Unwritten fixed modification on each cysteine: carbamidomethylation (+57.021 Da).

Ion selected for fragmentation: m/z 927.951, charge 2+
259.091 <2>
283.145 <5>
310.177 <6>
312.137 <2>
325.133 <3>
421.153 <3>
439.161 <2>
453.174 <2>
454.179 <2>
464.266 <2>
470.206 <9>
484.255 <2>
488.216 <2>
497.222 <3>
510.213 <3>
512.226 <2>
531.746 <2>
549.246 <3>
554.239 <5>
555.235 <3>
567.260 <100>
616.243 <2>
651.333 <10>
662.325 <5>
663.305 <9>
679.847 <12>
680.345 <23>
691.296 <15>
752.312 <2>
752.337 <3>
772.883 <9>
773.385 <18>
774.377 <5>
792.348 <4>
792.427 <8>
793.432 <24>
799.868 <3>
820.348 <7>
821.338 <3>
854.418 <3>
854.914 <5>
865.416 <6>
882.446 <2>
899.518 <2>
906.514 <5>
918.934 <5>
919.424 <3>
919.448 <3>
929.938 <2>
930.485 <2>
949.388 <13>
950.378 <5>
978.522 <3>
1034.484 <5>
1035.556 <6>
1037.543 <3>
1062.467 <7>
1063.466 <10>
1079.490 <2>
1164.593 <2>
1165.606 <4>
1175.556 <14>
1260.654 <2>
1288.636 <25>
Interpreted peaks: 310.177 y2, 470.206 y3, 567.260 y4, 680.345 y5, 793.432 y6, 906.514 y7, 1035.556 y8, 1164.593 y9, 651.333 y10^2, 679.847 y11^2, 772.883 y12^2, 854.418 y13^2, 497.222 b3, 554.239 b4, 691.296 b5, 820.348 b6, 949.388 b7, 1062.467 b8, 531.746 b8^2, 1175.556 b9, 1288.636 b10, 453.174 y3-NH3, 283.145 a2, 663.305 a5, 792.348 a6, 918.934 precursor-H2O^2, 919.424 precursor-NH3^2, 259.091 internal EE, 421.153 internal PCY, 510.213 internal WGHE, 854.914 y13^2 isotope
First choice: FYWGHEEILLPCYK
Match confidence: 50%
Alternatives: FYWGHEEILIPCYK [50%]
I/L variants: identical fragment masses.
Precursor neutral mass: 1853.887 Da

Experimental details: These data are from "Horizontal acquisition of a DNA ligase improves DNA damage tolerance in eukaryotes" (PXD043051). Sampled organism(s): Adineta vaga. Recorded for this sample: material: whole animal soluble protein extract. Digest: trypsin. Instrument | timsTOF Pro.